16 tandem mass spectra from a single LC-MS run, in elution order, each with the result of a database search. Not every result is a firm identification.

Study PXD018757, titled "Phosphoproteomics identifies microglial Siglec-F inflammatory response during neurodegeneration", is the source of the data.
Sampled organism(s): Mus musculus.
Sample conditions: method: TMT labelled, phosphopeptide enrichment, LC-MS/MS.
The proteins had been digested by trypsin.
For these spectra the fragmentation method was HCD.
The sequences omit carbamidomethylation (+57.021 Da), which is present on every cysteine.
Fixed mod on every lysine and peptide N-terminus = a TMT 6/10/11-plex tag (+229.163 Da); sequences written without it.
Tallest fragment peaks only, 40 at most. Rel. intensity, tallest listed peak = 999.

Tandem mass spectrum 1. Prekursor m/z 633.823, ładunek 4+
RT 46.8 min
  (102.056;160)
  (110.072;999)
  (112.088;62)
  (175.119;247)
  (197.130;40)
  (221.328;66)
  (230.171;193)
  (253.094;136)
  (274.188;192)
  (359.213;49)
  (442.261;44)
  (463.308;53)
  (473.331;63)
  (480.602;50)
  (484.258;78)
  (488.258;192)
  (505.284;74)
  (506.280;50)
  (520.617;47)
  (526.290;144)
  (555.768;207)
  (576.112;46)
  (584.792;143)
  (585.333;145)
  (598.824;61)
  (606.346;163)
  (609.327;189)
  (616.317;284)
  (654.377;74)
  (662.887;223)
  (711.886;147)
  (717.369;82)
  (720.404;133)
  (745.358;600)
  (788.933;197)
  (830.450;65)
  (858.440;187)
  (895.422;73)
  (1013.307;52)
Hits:
* EEQELHDIHSTRS[+79.9663]KER (possible, 40%)
* EEQELHDIHS[+79.9663]TRSKER (unlikely, 35%)
* EEQELHDIHST[+79.9663]RSKER (unlikely, 20%)
The peaks do not settle the modification site.
Precursor neutral mass: 2531.263 Da
Assigned peaks (top candidate): imm E (102.056), imm H (110.072), imm R-NH3 (112.088), y1 (175.119), whole tag (230.171), internal-HD (253.094), b1 (359.213), b2 (488.258), b7 2+ (555.768), y8-H3PO4 2+ (606.346), parent-H3PO4 4+ (609.327), b3 (616.317), y9-H3PO4 2+ (662.887), y10-H3PO4 2+ (720.404), b4 (745.358), y11-H3PO4 2+ (788.933), a5 (830.450), b5 (858.440)

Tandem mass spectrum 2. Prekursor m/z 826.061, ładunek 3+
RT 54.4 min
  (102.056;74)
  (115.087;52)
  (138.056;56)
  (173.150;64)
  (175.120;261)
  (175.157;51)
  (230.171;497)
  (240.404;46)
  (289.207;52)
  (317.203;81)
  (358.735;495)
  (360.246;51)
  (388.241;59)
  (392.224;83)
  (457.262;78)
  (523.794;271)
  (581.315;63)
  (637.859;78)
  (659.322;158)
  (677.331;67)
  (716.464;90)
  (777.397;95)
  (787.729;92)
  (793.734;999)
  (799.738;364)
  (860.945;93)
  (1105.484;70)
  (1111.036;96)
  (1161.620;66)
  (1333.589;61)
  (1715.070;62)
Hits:
* SASSDTS[+79.9663]EELNSQDSPKR (unlikely, 35%)
* SASSDT[+79.9663]SEELNSQDSPKR (unlikely, 25%)
* SAS[+79.9663]SDTSEELNSQDSPKR (unlikely, 20%)
* SASS[+79.9663]DTSEELNSQDSPKR (unlikely, 5%)
The peaks do not settle the modification site.
Precursor neutral mass: 2475.161 Da
Assigned peaks (top candidate): imm E (102.056), y1 (175.120), whole tag (230.171), a1 (289.207), b1 (317.203), y4 2+ (358.735), a2 (360.246), b2 (388.241), b3-H2O (457.262), y7 2+ (523.794), b5-H2O (659.322), b5 (677.331), y4 (716.464), b9-H3PO4 (1105.484)

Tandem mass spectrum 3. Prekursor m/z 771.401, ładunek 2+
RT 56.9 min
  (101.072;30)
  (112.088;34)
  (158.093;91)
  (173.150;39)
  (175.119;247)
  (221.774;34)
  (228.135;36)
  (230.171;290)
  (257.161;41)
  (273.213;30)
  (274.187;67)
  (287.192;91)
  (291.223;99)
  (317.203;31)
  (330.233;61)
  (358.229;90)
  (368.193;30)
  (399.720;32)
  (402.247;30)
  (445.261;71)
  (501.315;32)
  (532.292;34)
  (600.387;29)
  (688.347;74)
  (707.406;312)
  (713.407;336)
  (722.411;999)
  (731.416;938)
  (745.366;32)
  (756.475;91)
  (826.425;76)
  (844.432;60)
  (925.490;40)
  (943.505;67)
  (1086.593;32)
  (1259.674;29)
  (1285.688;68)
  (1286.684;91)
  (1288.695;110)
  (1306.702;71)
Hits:
* GASSSS[+79.9663]GVVVQVR (possible, 55%)
* GASSS[+79.9663]SGVVVQVR (possible, 40%)
The peaks do not settle the modification site.
Precursor neutral mass: 1540.787 Da
Assigned peaks (top candidate): imm Q (101.072), imm R-NH3 (112.088), y1-NH3 (158.093), y1 (175.119), internal-VQ (228.135), whole tag (230.171), y2-NH3 (257.161), y2 (274.187), b1 (287.192), a2 (330.233), b2 (358.229), y3 (402.247), b3 (445.261), y4 (501.315), b4 (532.292), y5 (600.387), b6-H3PO4 (688.347), parent-H3PO4 2+ (722.411), b7-H3PO4 (745.366), y7 (756.475), b8-H3PO4 (844.432), b9-H3PO4 (943.505), y11-H3PO4 (1086.593)

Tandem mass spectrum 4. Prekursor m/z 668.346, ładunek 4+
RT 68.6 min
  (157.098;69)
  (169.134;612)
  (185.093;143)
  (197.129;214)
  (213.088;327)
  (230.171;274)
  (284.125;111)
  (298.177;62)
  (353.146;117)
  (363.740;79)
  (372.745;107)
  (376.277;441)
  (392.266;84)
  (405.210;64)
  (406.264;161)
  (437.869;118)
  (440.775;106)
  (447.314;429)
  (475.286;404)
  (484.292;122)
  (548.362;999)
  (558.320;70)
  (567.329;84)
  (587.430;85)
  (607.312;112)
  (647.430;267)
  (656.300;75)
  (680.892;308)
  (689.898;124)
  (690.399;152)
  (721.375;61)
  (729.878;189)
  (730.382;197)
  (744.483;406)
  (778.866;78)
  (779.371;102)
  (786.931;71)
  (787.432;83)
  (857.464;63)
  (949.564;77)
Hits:
* KSHS[+79.9663]SPS[+79.9663]LNPDASPVTAK (unlikely, 35%)
* KSHSS[+79.9663]PS[+79.9663]LNPDASPVTAK (unlikely, 20%)
* KSHS[+79.9663]SPSLNPDAS[+79.9663]PVTAK (unlikely, 15%)
* KSHSS[+79.9663]PSLNPDAS[+79.9663]PVTAK (unlikely, 10%)
The peaks do not settle the modification site.
Precursor neutral mass: 2669.355 Da
Assigned peaks (top candidate): internal-SP-CO (157.098), internal-PV-CO (169.134), internal-SP (185.093), internal-PV (197.129), internal-PD (213.088), whole tag (230.171), internal-PDA (284.125), internal-PVT (298.177), y5-H2O 2+ (363.740), y5 2+ (372.745), y1 (376.277), b3 2+ (406.264), b4-H3PO4 2+ (440.775), y2 (447.314), b5-H3PO4 2+ (484.292), y3 (548.362), b1 (587.430), y4 (647.430), b7-H2O 2+ (656.300), b9-H3PO4 2+ (729.878), b9-H3PO4 2+ isotope (730.382), y5 (744.483), b9 2+ (778.866), b9 2+ isotope (779.371)

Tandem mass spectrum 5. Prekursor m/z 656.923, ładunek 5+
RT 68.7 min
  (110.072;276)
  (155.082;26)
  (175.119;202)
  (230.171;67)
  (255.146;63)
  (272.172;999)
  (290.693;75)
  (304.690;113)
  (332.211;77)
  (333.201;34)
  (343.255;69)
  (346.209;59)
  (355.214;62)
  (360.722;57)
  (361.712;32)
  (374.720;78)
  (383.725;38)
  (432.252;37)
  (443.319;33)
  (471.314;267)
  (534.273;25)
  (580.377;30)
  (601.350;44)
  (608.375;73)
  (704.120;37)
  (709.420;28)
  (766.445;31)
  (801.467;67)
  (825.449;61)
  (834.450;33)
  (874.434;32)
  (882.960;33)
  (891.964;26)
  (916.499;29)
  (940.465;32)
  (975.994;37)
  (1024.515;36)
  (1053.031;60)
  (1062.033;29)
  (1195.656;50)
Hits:
* LQHTGPADDGATRS[+79.9663]PSIDS[+79.9663]IQKDPR (unlikely, 30%)
* LQHTGPADDGATRS[+79.9663]PS[+79.9663]IDSIQKDPR (unlikely, 25%)
* LQHTGPADDGAT[+79.9663]RS[+79.9663]PSIDSIQKDPR (unlikely, 15%)
* LQHTGPADDGATRSPS[+79.9663]IDS[+79.9663]IQKDPR (unlikely, 5%)
The peaks do not settle the modification site.
Precursor neutral mass: 3279.579 Da
Assigned peaks (top candidate): imm H (110.072), internal-GP (155.082), y1 (175.119), whole tag (230.171), y2-NH3 (255.146), y2 (272.172), b3 2+ (304.690), b1 (343.255), b4-H2O 2+ (346.209), b4 2+ (355.214), b5-H2O 2+ (374.720), b5 2+ (383.725), b6 2+ (432.252), a2 (443.319), b2 (471.314), a3 (580.377), internal-QKD (601.350), b3 (608.375), b4 (709.420), b5 (766.445)

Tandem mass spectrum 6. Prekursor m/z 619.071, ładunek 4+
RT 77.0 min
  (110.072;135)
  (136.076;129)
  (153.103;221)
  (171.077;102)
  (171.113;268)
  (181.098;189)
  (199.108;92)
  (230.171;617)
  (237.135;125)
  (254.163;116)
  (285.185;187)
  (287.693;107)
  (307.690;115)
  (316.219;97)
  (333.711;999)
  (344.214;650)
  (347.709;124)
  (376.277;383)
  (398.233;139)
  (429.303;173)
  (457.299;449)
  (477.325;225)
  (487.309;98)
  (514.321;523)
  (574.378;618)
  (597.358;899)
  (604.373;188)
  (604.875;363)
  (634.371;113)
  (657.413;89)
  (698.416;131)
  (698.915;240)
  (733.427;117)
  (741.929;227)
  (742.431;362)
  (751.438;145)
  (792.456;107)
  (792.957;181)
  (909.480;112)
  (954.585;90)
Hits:
* NLGT[+79.9663]PTSSTPRPSIT[+79.9663]PTK (probable, 85%)
* NLGT[+79.9663]PTSSTPRPS[+79.9663]ITPTK (unlikely, 10%)
The peaks do not settle the modification site.
Precursor neutral mass: 2472.255 Da
Assigned peaks (top candidate): internal-LG (171.113), internal-PT-H2O (181.098), internal-PT (199.108), whole tag (230.171), internal-PR (254.163), y3 2+ (287.693), a1 (316.219), b1 (344.214), y1 (376.277), a2 (429.303), b2 (457.299), y2 (477.325), b3 (514.321), y3 (574.378), b4-H3PO4 (597.358), y9-H3PO4 2+ (604.373), y4-H3PO4 (657.413), y11-H3PO4 2+ (698.416), y12-H3PO4 2+ (741.929), y12-H3PO4 2+ isotope (742.431), y13-H3PO4 2+ (792.456), y13-H3PO4 2+ isotope (792.957), y7-H3PO4 (954.585)

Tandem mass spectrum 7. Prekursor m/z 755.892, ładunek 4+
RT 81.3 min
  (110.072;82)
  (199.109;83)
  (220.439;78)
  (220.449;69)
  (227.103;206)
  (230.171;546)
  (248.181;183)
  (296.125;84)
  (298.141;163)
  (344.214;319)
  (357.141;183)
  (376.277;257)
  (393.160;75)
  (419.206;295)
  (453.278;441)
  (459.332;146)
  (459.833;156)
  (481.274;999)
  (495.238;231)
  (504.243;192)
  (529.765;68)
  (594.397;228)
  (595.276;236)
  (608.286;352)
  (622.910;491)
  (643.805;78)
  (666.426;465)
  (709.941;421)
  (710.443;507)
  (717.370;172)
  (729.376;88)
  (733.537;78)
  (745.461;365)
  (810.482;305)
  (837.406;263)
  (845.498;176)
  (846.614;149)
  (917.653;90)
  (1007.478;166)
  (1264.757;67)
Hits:
* NHPGSDTS[+79.9663]PEAEASSGGGGVALKK (likely, 80%)
* NHPGSDT[+79.9663]SPEAEASSGGGGVALKK (unlikely, 15%)
The peaks do not settle the modification site.
Precursor neutral mass: 3019.539 Da
Assigned peaks (top candidate): imm H (110.072), internal-PE-CO (199.109), internal-PE (227.103), whole tag (230.171), internal-PEA (298.141), b1 (344.214), internal-PGSD (357.141), y1 (376.277), b6 2+ (419.206), a2 (453.278), y4 2+ (459.332), y4 2+ isotope (459.833), b2 (481.274), b8-H3PO4 2+ (504.243), y8 2+ (594.397), y9 2+ (622.910), y10 2+ (666.426), y11 2+ (709.941), y11 2+ isotope (710.443), y2 (733.537), y12 2+ (745.461), b6 (837.406), y14 2+ (845.498), y3 (846.614), y4 (917.653), b8-H3PO4 (1007.478)

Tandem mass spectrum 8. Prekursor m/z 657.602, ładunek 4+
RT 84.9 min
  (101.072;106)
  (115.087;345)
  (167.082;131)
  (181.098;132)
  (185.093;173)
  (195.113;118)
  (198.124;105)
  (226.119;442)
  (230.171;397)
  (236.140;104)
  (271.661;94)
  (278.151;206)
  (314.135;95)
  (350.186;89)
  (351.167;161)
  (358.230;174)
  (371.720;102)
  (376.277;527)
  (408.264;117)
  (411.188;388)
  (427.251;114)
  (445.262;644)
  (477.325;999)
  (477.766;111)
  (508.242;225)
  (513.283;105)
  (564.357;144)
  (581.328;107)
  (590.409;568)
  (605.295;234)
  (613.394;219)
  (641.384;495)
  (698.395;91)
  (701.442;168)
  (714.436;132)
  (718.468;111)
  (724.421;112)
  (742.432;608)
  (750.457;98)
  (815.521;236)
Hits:
* GASPVTPSTT[+79.9663]PPPPTDPQLTK (possible, 50%)
* GASPVTPS[+79.9663]TTPPPPTDPQLTK (unlikely, 25%)
* GASPVTPST[+79.9663]TPPPPTDPQLTK (unlikely, 10%)
* GASPVTPSTTPPPPT[+79.9663]DPQLTK (unlikely, 5%)
The peaks do not settle the modification site.
Precursor neutral mass: 2626.379 Da
Assigned peaks (top candidate): imm Q (101.072), internal-SP-H2O (167.082), internal-SP (185.093), internal-PP (195.113), internal-PQ-CO (198.124), internal-PQ (226.119), whole tag (230.171), internal-PTD (314.135), b2 (358.230), y1 (376.277), y5 2+ (408.264), internal-PPTD (411.188), b3-H2O (427.251), b3 (445.262), y2 (477.325), internal-PPPTD (508.242), y3 (590.409), internal-PPPPTD (605.295), b5 (641.384), y4-NH3 (701.442), a6 (714.436), y4 (718.468), b6-H2O (724.421), b6 (742.432), y5 (815.521)

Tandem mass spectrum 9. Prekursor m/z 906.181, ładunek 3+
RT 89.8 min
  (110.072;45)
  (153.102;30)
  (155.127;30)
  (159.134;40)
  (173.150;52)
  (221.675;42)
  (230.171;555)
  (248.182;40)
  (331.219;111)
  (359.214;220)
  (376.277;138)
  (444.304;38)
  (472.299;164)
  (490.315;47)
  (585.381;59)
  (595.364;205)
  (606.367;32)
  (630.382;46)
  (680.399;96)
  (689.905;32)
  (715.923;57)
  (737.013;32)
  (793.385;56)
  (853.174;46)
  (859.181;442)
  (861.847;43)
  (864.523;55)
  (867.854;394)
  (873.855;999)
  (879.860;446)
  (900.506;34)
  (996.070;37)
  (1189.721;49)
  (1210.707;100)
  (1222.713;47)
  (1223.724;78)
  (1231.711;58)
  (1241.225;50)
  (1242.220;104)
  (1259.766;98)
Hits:
* ELITTKDTS[+79.9663]PEKTEK (probable, 85%)
* ELITTKDT[+79.9663]SPEKTEK (unlikely, 10%)
The peaks do not settle the modification site.
Precursor neutral mass: 2715.521 Da
Assigned peaks (top candidate): whole tag (230.171), a1 (331.219), b1 (359.214), y1 (376.277), a2 (444.304), b2 (472.299), b3 (585.381), y6 2+ (595.364), y3 (606.367), b7 2+ (630.382), y8-H3PO4 2+ (680.399), parent-NH3 3+ (900.506), y6 (1189.721), b7 (1259.766)

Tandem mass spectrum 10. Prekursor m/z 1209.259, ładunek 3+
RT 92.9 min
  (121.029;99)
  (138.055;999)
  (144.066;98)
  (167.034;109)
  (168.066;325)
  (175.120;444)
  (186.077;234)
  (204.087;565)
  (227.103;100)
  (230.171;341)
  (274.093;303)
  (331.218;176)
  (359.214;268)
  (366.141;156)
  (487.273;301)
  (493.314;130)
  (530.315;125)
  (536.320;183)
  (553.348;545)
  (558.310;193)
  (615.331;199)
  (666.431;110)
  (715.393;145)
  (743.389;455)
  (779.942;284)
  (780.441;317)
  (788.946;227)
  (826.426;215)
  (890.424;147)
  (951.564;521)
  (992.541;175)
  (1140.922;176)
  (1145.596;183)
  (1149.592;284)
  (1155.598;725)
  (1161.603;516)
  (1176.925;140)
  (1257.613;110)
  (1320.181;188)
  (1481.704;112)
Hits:
* EQAGQM[+15.9949]PETAAGEPTPEPPRTSS[+79.9663]PTSLPPLAR (possible, 55%)
* EQAGQM[+15.9949]PETAAGEPT[+79.9663]PEPPRTSSPTSLPPLAR (unlikely, 10%)
* EQAGQM[+15.9949]PET[+79.9663]AAGEPTPEPPRTSSPTSLPPLAR (unlikely, 10%)
* EQAGQM[+15.9949]PETAAGEPTPEPPRTS[+79.9663]SPTSLPPLAR (unlikely, 5%)
The peaks do not settle the modification site.
Precursor neutral mass: 3624.755 Da
Assigned peaks (top candidate): y1 (175.120), whole tag (230.171), a1 (331.218), b1 (359.214), b2 (487.273), a3 (530.315), y5-NH3 (536.320), y5 (553.348), b3 (558.310), b4 (615.331), y6 (666.431), a5 (715.393), b5 (743.389), y15-H3PO4 2+ (779.942), y15-H3PO4 2+ isotope (780.441), b6-CH4SO (826.426), b6 (890.424), y9 (951.564), b13-CH4SO (1481.704)

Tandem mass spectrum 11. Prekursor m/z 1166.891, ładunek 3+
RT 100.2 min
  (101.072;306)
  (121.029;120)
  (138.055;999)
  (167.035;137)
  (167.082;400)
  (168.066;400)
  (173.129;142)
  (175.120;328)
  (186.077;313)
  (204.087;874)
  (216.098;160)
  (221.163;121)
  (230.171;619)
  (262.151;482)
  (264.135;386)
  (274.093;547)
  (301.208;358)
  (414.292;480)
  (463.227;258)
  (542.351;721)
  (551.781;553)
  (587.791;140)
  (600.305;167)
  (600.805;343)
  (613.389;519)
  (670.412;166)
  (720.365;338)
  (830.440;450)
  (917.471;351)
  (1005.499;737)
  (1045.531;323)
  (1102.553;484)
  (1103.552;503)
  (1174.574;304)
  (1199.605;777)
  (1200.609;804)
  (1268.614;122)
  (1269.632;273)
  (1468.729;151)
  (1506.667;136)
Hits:
* AIQAGCSQEEDSVSLQSLS[+79.9663]PPPSTGSLSNSR (probable, 90%)
Precursor neutral mass: 3497.651 Da
Assigned peaks: imm Q (101.072), y1 (175.120), internal-SQ (216.098), whole tag (230.171), y2 (262.151), b1 (301.208), b2 (414.292), y4 (463.227), b3 (542.351), y11 2+ (551.781), y12 2+ (600.305), b4 (613.389), b5 (670.412), y7 (720.365), b6 (830.440), b7 (917.471), y10 (1005.499), b8 (1045.531), y11 (1102.553), y11 isotope (1103.552), b9 (1174.574), y12 (1199.605), y12 isotope (1200.609), y13-H3PO4 (1268.614), y15-H3PO4 (1468.729)

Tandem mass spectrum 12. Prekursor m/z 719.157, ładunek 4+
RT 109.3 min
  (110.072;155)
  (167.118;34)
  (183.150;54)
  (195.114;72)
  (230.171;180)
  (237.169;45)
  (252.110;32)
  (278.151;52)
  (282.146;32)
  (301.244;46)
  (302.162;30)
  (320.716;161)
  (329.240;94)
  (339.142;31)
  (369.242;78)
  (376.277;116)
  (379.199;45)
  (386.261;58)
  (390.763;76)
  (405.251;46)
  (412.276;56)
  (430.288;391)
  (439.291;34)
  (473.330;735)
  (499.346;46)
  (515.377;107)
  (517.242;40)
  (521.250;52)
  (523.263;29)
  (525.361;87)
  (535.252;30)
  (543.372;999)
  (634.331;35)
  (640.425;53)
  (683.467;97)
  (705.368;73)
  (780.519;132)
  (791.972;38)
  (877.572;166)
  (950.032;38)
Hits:
* VTIPPPSSSVAISNHVT[+79.9663]PPPIPK (unlikely, 30%)
* VTIPPPSSSVAIS[+79.9663]NHVTPPPIPK (unlikely, 15%)
* VTIPPPSS[+79.9663]SVAISNHVTPPPIPK (unlikely, 15%)
* VTIPPPSSS[+79.9663]VAISNHVTPPPIPK (unlikely, 15%)
The peaks do not settle the modification site.
Precursor neutral mass: 2872.599 Da
Assigned peaks (top candidate): imm H (110.072), internal-PP-CO (167.118), internal-PP (195.114), whole tag (230.171), y2 2+ (237.169), internal-NH (252.110), internal-PPS (282.146), a1 (301.244), b1 (329.240), internal-SNH (339.142), y1 (376.277), internal-PPPS (379.199), y5 2+ (390.763), internal-IPPP (405.251), b2-H2O (412.276), b2 (430.288), y6 2+ (439.291), y2 (473.330), a3 (515.377), b3-H2O (525.361), b3 (543.372), b4 (640.425), y4 (683.467), y5 (780.519), y6 (877.572), b17-H3PO4 2+ (950.032)

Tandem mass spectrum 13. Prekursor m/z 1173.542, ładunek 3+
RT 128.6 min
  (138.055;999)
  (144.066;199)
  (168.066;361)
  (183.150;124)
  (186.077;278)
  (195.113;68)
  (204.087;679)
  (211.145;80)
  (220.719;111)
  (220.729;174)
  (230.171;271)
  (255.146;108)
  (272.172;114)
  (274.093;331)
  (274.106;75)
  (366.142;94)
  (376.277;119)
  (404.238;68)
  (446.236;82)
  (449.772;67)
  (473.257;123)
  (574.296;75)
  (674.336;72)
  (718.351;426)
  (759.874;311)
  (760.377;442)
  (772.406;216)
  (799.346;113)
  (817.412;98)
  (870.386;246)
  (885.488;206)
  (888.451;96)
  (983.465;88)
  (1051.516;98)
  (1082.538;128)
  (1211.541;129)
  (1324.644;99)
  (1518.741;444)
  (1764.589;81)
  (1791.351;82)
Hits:
* SSS[+79.9663]LDALVADSEGEGGSEPPICYAVGSQSSPR (probable, 85%)
* SS[+79.9663]SLDALVADSEGEGGSEPPICYAVGSQSSPR (unlikely, 10%)
The peaks do not settle the modification site.
Precursor neutral mass: 3517.604 Da
Assigned peaks (top candidate): internal-PI-CO (183.150), internal-PP (195.113), internal-PI (211.145), whole tag (230.171), y2-NH3 (255.146), y2 (272.172), internal-ADS (274.106), b2 (404.238), y4 (446.236), b3-H3PO4 (473.257), y5 (574.296), y7 (718.351), y14 2+ (759.874), y14 2+ isotope (760.377), b6-H3PO4 (772.406), b5 (799.346), y8 (817.412), b6 (870.386), b7-H3PO4 (885.488), y9 (888.451), b7 (983.465), y10 (1051.516), b8 (1082.538), y11 (1211.541), y12 (1324.644), y14 (1518.741)

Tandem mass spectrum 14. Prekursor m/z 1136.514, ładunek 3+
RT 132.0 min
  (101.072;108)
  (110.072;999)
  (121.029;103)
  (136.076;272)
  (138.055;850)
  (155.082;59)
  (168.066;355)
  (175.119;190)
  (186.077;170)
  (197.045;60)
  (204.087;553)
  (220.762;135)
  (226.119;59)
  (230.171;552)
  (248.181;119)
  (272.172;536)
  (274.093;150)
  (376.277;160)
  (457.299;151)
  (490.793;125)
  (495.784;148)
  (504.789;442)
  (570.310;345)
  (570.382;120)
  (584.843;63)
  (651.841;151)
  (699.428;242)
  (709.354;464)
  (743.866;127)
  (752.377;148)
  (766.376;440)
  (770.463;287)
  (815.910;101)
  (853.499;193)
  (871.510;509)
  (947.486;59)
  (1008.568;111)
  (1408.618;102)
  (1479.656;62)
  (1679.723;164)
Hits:
* NIIEATHMYDNVAEACSTTEEVFNS[+79.9663]PR (likely, 80%)
* NIIEATHMYDNVAEACS[+79.9663]TTEEVFNSPR (unlikely, 5%)
* NIIEATHMYDNVAEACSTT[+79.9663]EEVFNSPR (unlikely, 5%)
The peaks do not settle the modification site.
Precursor neutral mass: 3406.520 Da
Assigned peaks (top candidate): imm H (110.072), imm Y (136.076), y1 (175.119), whole tag (230.171), y2 (272.172), b2 (457.299), b7-H2O 2+ (495.784), b7 2+ (504.789), b8 2+ (570.310), b3 (570.382), b9 2+ (651.841), b4 (699.428), b10 2+ (709.354), b11 2+ (766.376), b5 (770.463), b12 2+ (815.910), b6-H2O (853.499), b6 (871.510), b7 (1008.568), y12-H3PO4 (1408.618), y13-H3PO4 (1479.656), y15-H3PO4 (1679.723)

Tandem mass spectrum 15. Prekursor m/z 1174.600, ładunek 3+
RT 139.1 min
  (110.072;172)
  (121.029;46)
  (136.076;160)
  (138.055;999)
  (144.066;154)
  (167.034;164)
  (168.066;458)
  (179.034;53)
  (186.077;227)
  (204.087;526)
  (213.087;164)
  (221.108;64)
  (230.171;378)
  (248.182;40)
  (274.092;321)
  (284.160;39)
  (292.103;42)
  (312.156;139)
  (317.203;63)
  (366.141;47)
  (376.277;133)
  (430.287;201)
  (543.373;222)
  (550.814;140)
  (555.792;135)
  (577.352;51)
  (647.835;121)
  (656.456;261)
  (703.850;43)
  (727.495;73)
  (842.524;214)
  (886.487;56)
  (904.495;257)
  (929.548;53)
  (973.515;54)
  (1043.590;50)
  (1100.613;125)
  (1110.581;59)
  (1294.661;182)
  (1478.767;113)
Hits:
* SLLLADSNGYTNLPDVVQPSHS[+79.9663]PTENSK (confident, 98%)
Precursor neutral mass: 3520.778 Da
Assigned peaks: imm H (110.072), imm Y (136.076), internal-PD (213.087), whole tag (230.171), internal-PDV (312.156), b1 (317.203), y1 (376.277), b2 (430.287), b3 (543.373), y8-H3PO4 2+ (555.792), y3 (577.352), y10-H3PO4 2+ (647.835), b4 (656.456), b5 (727.495), b6 (842.524), y6-H2O (886.487), y6 (904.495), b7 (929.548), y7-H3PO4 (973.515), b8 (1043.590), b9 (1100.613), y8-H3PO4 (1110.581), y10-H3PO4 (1294.661), b12 (1478.767)

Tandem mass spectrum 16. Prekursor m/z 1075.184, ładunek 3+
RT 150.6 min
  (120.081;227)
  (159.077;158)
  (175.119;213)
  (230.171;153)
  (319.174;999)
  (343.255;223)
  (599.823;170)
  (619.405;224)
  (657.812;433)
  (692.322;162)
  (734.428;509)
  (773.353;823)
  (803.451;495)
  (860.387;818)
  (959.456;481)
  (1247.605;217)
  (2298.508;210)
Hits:
* IYIDS[+79.9663]PTNTSISAASFSSLVSPQGGDGSR (probable, 85%)
Precursor neutral mass: 3222.530 Da
Assigned peaks: imm F (120.081), internal-SA (159.077), y1 (175.119), whole tag (230.171), y3 (319.174), b1 (343.255), b3 (619.405), b4 (734.428), y8 (773.353), b5-H3PO4 (803.451), y9 (860.387), y10 (959.456)